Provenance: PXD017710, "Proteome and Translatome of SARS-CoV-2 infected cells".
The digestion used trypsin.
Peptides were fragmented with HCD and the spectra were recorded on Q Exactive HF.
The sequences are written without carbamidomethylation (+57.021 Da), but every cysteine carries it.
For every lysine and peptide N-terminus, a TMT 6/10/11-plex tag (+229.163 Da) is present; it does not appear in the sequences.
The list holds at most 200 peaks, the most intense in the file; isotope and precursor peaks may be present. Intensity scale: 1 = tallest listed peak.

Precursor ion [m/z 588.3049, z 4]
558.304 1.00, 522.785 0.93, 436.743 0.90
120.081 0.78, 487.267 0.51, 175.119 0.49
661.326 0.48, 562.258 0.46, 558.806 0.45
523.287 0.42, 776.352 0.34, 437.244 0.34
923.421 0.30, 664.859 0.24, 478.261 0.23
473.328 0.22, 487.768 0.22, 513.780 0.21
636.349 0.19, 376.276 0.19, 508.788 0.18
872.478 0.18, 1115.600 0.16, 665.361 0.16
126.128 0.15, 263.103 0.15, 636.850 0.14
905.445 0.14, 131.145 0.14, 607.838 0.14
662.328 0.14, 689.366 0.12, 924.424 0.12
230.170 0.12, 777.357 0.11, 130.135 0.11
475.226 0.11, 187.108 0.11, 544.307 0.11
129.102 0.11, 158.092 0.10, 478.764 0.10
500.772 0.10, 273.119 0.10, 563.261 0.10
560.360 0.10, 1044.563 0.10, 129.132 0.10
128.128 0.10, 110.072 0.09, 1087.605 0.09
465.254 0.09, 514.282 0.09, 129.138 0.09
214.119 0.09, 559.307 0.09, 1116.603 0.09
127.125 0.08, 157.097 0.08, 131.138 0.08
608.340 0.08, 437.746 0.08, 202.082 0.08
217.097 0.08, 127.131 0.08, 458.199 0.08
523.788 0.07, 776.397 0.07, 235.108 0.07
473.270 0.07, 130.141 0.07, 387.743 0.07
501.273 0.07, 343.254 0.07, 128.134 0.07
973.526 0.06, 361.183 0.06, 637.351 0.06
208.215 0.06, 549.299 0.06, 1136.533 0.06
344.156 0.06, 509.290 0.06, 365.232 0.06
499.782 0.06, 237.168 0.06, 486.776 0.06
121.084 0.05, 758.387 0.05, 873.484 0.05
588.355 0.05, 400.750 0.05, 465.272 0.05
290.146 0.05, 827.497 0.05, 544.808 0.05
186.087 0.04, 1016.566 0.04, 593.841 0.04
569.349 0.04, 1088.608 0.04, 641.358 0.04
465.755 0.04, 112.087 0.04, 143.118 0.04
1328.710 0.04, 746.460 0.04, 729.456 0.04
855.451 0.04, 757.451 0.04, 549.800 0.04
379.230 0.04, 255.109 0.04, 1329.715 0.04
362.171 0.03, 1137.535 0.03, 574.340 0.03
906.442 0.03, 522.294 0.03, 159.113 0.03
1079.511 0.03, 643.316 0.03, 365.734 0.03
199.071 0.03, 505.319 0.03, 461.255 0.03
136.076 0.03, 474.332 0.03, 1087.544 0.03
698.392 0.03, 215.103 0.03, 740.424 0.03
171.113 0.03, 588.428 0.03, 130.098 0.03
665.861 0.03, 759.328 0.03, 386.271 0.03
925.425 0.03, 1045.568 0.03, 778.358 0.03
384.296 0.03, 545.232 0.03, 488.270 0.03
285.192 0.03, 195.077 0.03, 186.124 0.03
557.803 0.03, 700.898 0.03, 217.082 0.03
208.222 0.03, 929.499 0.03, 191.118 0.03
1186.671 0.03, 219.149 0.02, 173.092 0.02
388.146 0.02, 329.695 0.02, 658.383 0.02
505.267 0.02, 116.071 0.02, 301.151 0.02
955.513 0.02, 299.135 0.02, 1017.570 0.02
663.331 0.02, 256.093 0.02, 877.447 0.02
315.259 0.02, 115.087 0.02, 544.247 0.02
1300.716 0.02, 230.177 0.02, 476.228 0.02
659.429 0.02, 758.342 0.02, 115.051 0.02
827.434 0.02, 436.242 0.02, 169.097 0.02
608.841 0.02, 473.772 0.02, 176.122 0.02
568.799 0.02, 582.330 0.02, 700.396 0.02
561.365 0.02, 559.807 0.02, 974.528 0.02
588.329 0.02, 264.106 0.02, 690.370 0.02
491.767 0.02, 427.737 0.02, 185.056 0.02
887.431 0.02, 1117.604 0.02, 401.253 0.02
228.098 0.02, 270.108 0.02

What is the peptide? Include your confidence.
RGTGGVDTAAVGGVFDVSNADR
Match confidence: secure
Lower-ranked matches: n/a

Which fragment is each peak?
112.087 = imm(R-NH3), 115.051 = int. GG, 120.081 = imm(F), 121.084 = imm(F) isotope, 126.128 = reporter, 127.125 = reporter, 127.131 = reporter, 128.128 = reporter, 128.134 = reporter, 129.102 = int. GV-CO, 129.132 = reporter, 129.138 = reporter, 130.135 = reporter, 130.141 = reporter, 131.138 = reporter, 131.145 = reporter, 143.118 = int. AV-CO, 157.097 = int. GV, 158.092 = y1-NH3, 159.113 = int. VS-CO, 169.097 = int. VS-H2O, 171.113 = int. AV, 173.092 = int. TA, 175.119 = y1, 176.122 = y1 isotope, 186.087 = int. NA, 187.108 = int. VS, 199.071 = int. DT-H2O, 202.082 = int. SN, 214.119 = int. GGV, 215.103 = int. VD, 217.082 = int. DT, 230.170 = intact tag, 235.108 = int. FD-CO, 263.103 = int. FD, 264.106 = int. FD isotope, 273.119 = y2-NH3, 290.146 = y2, 301.151 = int. VSN, 329.695 = b5++, 344.156 = y3-NH3, 361.183 = y3, 362.171 = int. VFD, 379.230 = b6++, 386.271 = b1, 388.146 = int. SNAD, 427.737 = b7-H2O++, 436.743 = b7++, 437.244 = b7++ isotope, 437.746 = b7++ 2nd isotope, 458.199 = y4-NH3, 475.226 = y4, 476.228 = y4 isotope, 478.261 = b8-H2O++, 478.764 = b8-H2O++ isotope, 487.267 = b8++, 487.768 = b8++ isotope, 488.270 = b8++ 2nd isotope, 513.780 = b9-H2O++, 514.282 = b9-H2O++ isotope, 522.785 = b9++, 523.287 = b9++ isotope, 523.788 = b9++ 2nd isotope, 544.247 = y5-H2O, 545.232 = y5-NH3, 549.299 = b10-H2O++, 549.800 = b10-H2O++ isotope, 558.304 = b10++, 558.806 = b10++ isotope, 559.307 = b10++ 2nd isotope, 559.807 = b10++ 3rd isotope, 562.258 = y5, 563.261 = y5 isotope, 607.838 = b11++, 608.340 = b11++ isotope, 608.841 = b11++ 2nd isotope, 636.349 = b12++, 636.850 = b12++ isotope, 637.351 = b12++ 2nd isotope, 641.358 = b5-NH3, 643.316 = y6-H2O, 658.383 = b5, 661.326 = y6, 662.328 = y6 isotope, 663.331 = y6 2nd isotope, 664.859 = b13++, 665.361 = b13++ isotope, 665.861 = b13++ 2nd isotope, 729.456 = a6, 740.424 = b6-NH3, 757.451 = b6, 758.342 = y7-H2O, 759.328 = y7-NH3, 776.352 = y7, 777.357 = y7 isotope, 778.358 = y7 2nd isotope, 855.451 = b7-NH3, 872.478 = b7, 873.484 = b7 isotope, 923.421 = y8, 924.424 = y8 isotope, 925.425 = y8 2nd isotope, 955.513 = b8-H2O, 973.526 = b8, 974.528 = b8 isotope, 1016.566 = a9, 1017.570 = a9 isotope, 1044.563 = b9, 1045.568 = b9 isotope, 1079.511 = y10, 1087.605 = a10, 1088.608 = a10 isotope, 1115.600 = b10, 1116.603 = b10 isotope, 1117.604 = b10 2nd isotope, 1136.533 = y11, 1137.535 = y11 isotope, 1300.716 = a13, 1328.710 = b13, 1329.715 = b13 isotope